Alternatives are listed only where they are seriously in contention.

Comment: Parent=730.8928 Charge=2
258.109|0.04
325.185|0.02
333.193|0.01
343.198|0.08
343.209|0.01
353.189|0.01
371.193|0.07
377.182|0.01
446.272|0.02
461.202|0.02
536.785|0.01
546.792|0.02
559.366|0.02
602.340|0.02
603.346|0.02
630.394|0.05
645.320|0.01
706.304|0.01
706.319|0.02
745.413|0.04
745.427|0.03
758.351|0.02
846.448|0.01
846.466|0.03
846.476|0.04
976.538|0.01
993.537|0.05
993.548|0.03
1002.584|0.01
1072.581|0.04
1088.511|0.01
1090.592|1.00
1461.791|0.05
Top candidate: EAGLPFTDALLASR (99%)
Modified residues: none; Theoretical neutral mass: 1459.7671 Da; Precursor error: +2.7 ppm; Bonds covered: 7 of 13
Interpreted peaks: y4 (446.272); y6 (630.394); y7 (745.427); y8 (846.466); y9 (993.537); y10 (1090.592); y11^2 (602.340); b3 (258.109); b4 (371.193); y10-H2O (1072.581); a4 (343.198); internal PFTD (461.202)

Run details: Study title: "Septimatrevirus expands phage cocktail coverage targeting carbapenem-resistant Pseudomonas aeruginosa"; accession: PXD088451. The enzyme used for digestion was trypsin. Spectrometer: timsTOF HT.